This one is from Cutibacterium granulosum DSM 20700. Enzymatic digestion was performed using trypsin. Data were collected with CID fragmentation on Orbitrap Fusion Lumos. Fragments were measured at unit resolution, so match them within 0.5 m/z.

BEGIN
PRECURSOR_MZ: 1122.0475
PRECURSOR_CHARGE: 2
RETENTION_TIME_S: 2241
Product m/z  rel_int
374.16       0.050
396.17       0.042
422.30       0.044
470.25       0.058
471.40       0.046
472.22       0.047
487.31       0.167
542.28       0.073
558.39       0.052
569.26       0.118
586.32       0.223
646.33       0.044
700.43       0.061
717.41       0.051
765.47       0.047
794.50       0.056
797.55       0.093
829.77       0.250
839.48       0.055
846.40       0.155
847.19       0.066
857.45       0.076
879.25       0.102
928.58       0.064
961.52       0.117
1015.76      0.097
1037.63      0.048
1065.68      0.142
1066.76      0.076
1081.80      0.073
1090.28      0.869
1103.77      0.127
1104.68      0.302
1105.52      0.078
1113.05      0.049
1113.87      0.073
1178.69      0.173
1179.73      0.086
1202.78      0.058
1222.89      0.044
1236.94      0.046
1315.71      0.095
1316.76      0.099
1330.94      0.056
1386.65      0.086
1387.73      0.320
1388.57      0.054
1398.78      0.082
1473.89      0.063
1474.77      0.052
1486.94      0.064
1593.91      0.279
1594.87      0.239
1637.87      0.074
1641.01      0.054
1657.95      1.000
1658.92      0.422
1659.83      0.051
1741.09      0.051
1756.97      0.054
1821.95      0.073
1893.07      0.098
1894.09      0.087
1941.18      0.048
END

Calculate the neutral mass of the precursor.
2242.080 Da, where the mass equals 2 times (m/z − 1.00728).

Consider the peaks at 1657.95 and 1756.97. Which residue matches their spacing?
Gap of 99.02 observed, consistent with residue mass 99.07 for valine (V).

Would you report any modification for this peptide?
Yes. To be listed: carbamidomethylation on C3 and oxidation on M22.

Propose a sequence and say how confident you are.
1. NVC[Carbamidomethyl]LVPSSAHGTNAASAALAGM[Oxidation]K (very high)

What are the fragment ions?
422.30 (y4+), 1178.69 (y13+), 1315.71 (y14+), 1386.65 (y15+), 1473.89 (y16+), 1657.95 (y18+), 829.77 (y18++), 1756.97 (y19+), 879.25 (y19++), 1015.76 (y21++), 374.16 (b3+), 487.31 (b4+), 586.32 (b5+), 857.45 (b8+), 928.58 (b9+), 1065.68 (b10+), 1637.87 (b17+), 1821.95 (b19+), 1893.07 (b20+), 1103.77 (y12-H2O+), 470.25 (b4-NH3+), 569.26 (b5-NH3+), 839.48 (b8-H2O+), 558.39 (a5+), 1037.63 (a10+), 1104.68 (b11-H2O+ or y12-NH3+), 1113.05 (parent-H2O++), 1066.76 (b10+ 13C), 1179.73 (y13+ 13C), 1474.77 (y16+ 13C), 1658.92 (y18+ 13C), 1894.09 (b20+ 13C)

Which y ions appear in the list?
y4, y13, y14, y15, y16, y18, y19 and y21.

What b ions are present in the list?
b3, b4, b5, b8, b9, b10, b17, b19 and b20.

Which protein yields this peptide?
Glycine dehydrogenase (decarboxylating) (gcvP, A0A9X5LVM4), residues 609 to 631 (shared; other genes: 1).